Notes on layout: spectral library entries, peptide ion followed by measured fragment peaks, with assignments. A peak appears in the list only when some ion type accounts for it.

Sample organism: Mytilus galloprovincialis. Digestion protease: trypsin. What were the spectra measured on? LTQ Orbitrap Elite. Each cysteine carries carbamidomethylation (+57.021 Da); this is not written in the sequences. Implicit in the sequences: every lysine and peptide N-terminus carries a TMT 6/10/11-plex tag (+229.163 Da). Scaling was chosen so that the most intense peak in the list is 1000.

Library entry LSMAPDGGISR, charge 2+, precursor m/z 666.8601
112.087[42] "immonium R-NH3"
158.092[80] "y1-NH3+"
175.119[189] "y1+"
230.170[1000] "cleaved tag"
245.124[138] "y2-NH3+"
262.151[47] "y2+"
270.109[52] "int PDG"
315.259[206] "a1+"
327.130[170] "int PDGG"
343.253[199] "b1+"
430.286[190] "b2+"
440.213[66] "int PDGGI"
472.252[37] "y5-NH3+"
489.277[676] "y5+"
527.246[32] "int PDGGIS"
533.331[100] "a3+"
561.326[223] "b3+"
587.277[40] "y6-NH3+"
604.368[79] "a4+"
632.363[319] "b4+"
684.330[72] "y7-NH3+"
701.357[105] "y7+"
755.367[30] "y8-NH3+"
772.398[65] "y8+"
844.445[84] "b6+"
903.432[40] "y9+"
930.488[35] "a8+"
958.484[153] "b8+"
990.466[203] "y10+"
1332.710[102] "p+"
Estimated probability: 0.99

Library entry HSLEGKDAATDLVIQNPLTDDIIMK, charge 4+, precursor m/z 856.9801
101.071[28] "immonium Q"
183.149[70] "int PL-CO"
201.124[17] "int SL"
211.144[36] "int PL"
230.170[185] "cleaved tag"
242.150[42] "int IQ"
243.109[23] "int QN"
312.193[33] "int PLT"
332.109[29] "int TDD"
367.229[67] "b1+"
376.275[182] "y1+"
507.316[315] "y2+"
542.247[63] "int PLTDD"
620.400[333] "y3+"
648.870[25] "b8++"
684.388[23] "b9++"
696.388[34] "b4+"
733.487[74] "y4+"
783.414[23] "b11-H2O++"
839.959[18] "b12-H2O++"
848.513[17] "y5+"
963.539[93] "y6+"
1019.073[28] "b15++"
1064.583[169] "y7+"
1225.698[68] "b7+"
1274.726[53] "y9+"
1583.843[1000] "b11+"
1668.923[50] "a12+"
1696.926[481] "b12+"
1768.002[93] "a13+"
1796.000[425] "b13+"
1909.075[140] "b14+"
Estimated probability: 0.99

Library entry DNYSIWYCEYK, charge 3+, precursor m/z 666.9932
133.043[77] "immonium C(cam)"
136.076[651] "immonium Y"
159.092[1000] "immonium W"
230.170[649] "cleaved tag"
376.274[325] "y1+"
459.240[195] "b2+"
539.340[179] "y2+"
594.308[282] "a3+"
622.307[443] "b3+"
681.341[209] "a4+"
691.324[257] "b4-H2O+"
709.335[863] "b4+"
794.427[221] "a5+"
804.412[100] "b5-H2O+"
822.423[283] "b5+"
828.410[266] "y4+"
Estimated probability: 0.99

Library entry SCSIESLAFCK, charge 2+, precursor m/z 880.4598
120.081[81] "immonium F"
230.170[1000] "cleaved tag"
289.208[94] "a1+"
317.203[114] "b1+"
376.276[180] "y1+"
449.237[110] "a2+"
477.232[140] "b2+"
536.269[174] "a3+"
536.306[263] "y2+"
546.256[51] "b3-H2O+"
564.265[312] "b3+"
649.355[227] "a4+"
677.349[230] "b4+"
683.377[172] "y3+"
754.411[262] "y4+"
778.397[59] "a5+"
806.392[407] "b5+"
875.409[113] "b6-H2O+"
893.421[323] "b6+"
988.491[136] "b7-H2O+"
1006.507[193] "b7+"
1077.541[241] "b8+"
1083.562[69] "y7+"
Estimated probability: 0.99

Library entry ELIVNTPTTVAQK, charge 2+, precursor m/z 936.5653
230.170[909] "cleaved tag"
282.144[104] "int TPT-H2O"
300.155[53] "int TPT"
315.167[47] "int VNT"
331.219[227] "a1+"
359.212[727] "b1+"
376.275[235] "y1+"
444.301[233] "a2+"
472.296[1000] "b2+"
504.333[203] "y2+"
557.384[212] "a3+"
575.371[318] "y3+"
585.380[857] "b3+"
674.436[95] "y4+"
684.448[483] "b4+"
775.483[83] "y5+"
798.495[336] "b5+"
876.524[53] "y6+"
899.537[171] "b6+"
973.584[272] "y7+"
1180.676[58] "b9-H2O+"
1188.665[69] "y9+"
Estimated probability: 0.99